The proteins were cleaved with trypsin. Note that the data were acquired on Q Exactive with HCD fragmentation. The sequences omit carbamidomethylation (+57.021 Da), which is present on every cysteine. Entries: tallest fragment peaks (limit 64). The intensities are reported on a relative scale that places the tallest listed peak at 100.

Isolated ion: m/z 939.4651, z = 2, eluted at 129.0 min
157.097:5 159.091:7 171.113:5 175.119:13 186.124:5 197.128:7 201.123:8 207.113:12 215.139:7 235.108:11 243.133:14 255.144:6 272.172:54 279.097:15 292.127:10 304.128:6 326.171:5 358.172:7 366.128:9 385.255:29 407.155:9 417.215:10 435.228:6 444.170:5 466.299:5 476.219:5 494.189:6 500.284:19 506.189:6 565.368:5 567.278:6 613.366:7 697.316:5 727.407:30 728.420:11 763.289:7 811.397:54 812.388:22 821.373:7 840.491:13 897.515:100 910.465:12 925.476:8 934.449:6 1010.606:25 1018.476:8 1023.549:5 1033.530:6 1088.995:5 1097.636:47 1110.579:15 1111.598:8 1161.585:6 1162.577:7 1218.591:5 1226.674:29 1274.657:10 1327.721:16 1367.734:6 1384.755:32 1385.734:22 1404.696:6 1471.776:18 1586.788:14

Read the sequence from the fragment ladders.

Precursor record: m/z 939.4651 | charge 2+ | neutral mass 1876.916 Da.

We read the y series from the C-terminus, starting from water plus a proton (19.018):
y1 175.119: +156.101 = R
y2 272.172: +97.053 = P
y3 385.255: +113.083 = L/I
y4 500.284: +115.029 = D
y5 613.366: +113.082 = L/I
y6 727.407: +114.041 = N
y7 840.491: +113.084 = L/I
y8 897.515: +57.024 = G
y9 1010.606: +113.091 = L/I
y10 1097.636: +87.030 = S
y11 1226.674: +129.038 = E
y12 1327.721: +101.047 = T
y13 1384.755: +57.034 = G
y14 1471.776: +87.021 = S
y15 1586.788: +115.012 = D
The whole peptide (MH+) lies 291.13 above the last y ion, matching perhaps Q + Y (order unknown)

From a start of one proton (1.007), the b ions read from the N-terminal end:
b? 292.127: +291.120 = perhaps Q + Y (order unknown)
b? 407.155: +115.028 = D
b? 494.189: +87.034 = S

So far the sequence reads (291.120 Da)DSGTESLGLNLDLPR, with masses in place of the unread parts. I and L are not distinguished.

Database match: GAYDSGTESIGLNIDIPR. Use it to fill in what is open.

The gap of 291.120 is GAY, calculated 291.122.
Peptide mass: 1876.917 Da (calculated).

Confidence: 99%
Peak annotations:
- y1 +R, 175.12
- y2 +P, 272.17
- y3 +I, 385.26
- y4 +D, 500.28
- y5 +I, 613.37
- y6 +N, 727.41
- y7 +L, 840.49
- y8 +G, 897.52
- y9 +I, 1010.61
- y10 +S, 1097.64
- y11 +E, 1226.67
- y12 +T, 1327.72
- y13 +G, 1384.76
- y14 +S, 1471.78
- y15 +D, 1586.79
- b3 +GAY, 292.13
- b4 +D, 407.16
- b5 +S, 494.19
- y2-NH3, 255.14
- y13-NH3, 1367.73
- b8-H2O, 763.29
- int IG, 171.11
- int SI, 201.12
- int AY-CO, 207.11
- int AY, 235.11
- int YD, 279.10
- int DIP, 326.17
- int YDS, 366.13